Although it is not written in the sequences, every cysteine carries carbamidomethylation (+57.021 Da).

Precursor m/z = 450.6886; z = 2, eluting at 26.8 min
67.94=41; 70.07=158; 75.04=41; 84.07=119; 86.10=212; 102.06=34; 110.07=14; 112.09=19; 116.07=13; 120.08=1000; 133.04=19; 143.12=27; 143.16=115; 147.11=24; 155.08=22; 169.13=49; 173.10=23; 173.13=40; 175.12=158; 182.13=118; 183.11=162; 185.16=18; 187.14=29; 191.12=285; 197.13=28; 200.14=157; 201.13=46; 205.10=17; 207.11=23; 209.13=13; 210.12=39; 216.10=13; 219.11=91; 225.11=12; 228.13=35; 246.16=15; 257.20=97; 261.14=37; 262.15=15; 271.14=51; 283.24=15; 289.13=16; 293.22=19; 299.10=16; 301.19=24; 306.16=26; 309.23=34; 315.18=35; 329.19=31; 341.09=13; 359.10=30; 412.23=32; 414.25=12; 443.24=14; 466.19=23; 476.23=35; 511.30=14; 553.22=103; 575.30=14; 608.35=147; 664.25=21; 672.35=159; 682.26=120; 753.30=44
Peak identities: y1+ +R = 175.12 | y2+ +M = 306.16 | y3+ +C = 466.19 | y4+ +S = 553.22 | y5+ +E = 682.26 | y6+ +A = 753.30 | b2+ +FA = 219.11 | y2-NH3+ = 289.13 | y5-H2O+ = 664.25 | a2+ = 191.12 | imm(E) = 102.06 | imm(R-NH3) = 112.09 | imm(F) = 120.08 | imm(C(cam)) = 133.04
Proposed peptide: FAESCMR 99%
Mass error: -0.3 ppm
Cleavages seen: 6 of 6
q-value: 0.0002
Order taken from the database: none
Further peaks fit a co-eluting peptide: QVPVM[Oxidation]GPR/2 at m/z 450.24, with b2+ = 228.13 | y3+ = 329.19 | y4+ = 476.23 | y5+ = 575.30 | y6+ = 672.35

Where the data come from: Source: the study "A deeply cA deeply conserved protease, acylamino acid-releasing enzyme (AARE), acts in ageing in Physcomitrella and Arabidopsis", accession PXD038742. The sample: organism: Physcomitrella patens. Enzymatic digestion was performed using trypsin. The spectra were recorded on Q Exactive.